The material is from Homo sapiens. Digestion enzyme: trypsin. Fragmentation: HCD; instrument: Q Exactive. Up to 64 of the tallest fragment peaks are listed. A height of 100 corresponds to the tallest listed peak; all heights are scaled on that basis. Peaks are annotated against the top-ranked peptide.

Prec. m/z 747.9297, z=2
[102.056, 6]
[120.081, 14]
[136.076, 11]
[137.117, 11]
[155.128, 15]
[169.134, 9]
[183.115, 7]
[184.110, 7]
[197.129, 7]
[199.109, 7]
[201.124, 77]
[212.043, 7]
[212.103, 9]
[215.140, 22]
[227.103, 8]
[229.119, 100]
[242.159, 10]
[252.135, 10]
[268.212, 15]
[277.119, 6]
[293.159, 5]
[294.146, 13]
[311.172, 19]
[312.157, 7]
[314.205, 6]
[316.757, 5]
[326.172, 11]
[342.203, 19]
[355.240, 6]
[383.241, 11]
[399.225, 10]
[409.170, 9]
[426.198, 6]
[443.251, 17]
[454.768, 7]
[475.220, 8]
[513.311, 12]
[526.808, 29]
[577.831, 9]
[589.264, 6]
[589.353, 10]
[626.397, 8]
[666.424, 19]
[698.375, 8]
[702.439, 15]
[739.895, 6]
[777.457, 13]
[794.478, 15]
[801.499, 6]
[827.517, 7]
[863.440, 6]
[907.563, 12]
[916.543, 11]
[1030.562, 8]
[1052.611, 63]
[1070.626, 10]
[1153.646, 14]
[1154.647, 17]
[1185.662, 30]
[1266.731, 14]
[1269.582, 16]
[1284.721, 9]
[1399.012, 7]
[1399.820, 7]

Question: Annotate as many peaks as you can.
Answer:
- 155.13: y1
- 242.16: y2
- 355.24: y3
- 513.31: y5
- 626.40: y6
- 1052.61: y10
- 526.81: y10++
- 1153.65: y11
- 1266.73: y12
- 229.12: b2
- 342.20: b3
- 443.25: b4
- 137.12: y1-H2O
- 201.12: a2
- 314.21: a3
- 197.13: int. IT-H2O
- 199.11: int. TP
- 215.14: int. IT
- 227.10: int. PE
- 102.06: immonium E
- 1154.65: y11 13C

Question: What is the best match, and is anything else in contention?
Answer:
1. VEITPESILSALSK(+8): confident

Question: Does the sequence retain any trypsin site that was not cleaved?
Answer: None were missed.

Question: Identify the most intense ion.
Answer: m/z 229.119 is b2: the first 2 residues (VE), charge 1+.

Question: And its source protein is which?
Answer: Regulation of nuclear pre-mRNA domain-containing protein 2 (RPRD2, Q5VT52), residues 514 to 527.

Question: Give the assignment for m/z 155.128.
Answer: That's y1 at m/z 155.128, in other words the last residue (K), charge 1+.